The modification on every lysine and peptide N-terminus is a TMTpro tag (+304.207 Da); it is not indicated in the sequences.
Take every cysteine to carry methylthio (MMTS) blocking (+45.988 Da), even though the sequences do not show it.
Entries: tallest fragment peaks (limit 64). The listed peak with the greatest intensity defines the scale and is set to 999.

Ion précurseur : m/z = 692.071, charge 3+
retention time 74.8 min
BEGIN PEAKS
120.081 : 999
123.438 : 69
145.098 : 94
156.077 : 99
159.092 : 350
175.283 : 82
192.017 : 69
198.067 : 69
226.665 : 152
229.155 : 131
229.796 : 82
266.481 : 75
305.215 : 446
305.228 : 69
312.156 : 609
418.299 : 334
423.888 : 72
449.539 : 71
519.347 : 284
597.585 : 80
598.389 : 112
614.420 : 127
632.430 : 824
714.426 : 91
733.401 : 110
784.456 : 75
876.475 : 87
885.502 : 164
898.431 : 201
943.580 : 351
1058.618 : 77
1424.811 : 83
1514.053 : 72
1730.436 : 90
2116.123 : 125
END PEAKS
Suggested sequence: ITLPVDFVTADKF
Assignment confidence: very strong
Alternative assignments: none close
Modified residues: only the fixed ones; Share of listed intensity explained: 63%; Protein: Phosphoglycerate kinase 1 (PGK1, P00558); Organism: Homo sapiens
Fragment assignments:
m/z 120.081: immonium F
m/z 632.430: b3+
m/z 312.156: int PVD
m/z 305.215: tag ion
m/z 943.580: b6+
m/z 418.299: b1+
m/z 519.347: b2+
m/z 885.502: y5+
m/z 614.420: b3-H2O+
m/z 598.389: y2+
m/z 784.456: y4+

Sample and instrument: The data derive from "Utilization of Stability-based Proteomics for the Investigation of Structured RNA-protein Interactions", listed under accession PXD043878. Biological source: Homo sapiens. Sample conditions: strain: LNCaP; material: nuclear lysate. The enzyme used for digestion was trypsin. Spectra were recorded on Orbitrap Exploris 480 using HCD fragmentation.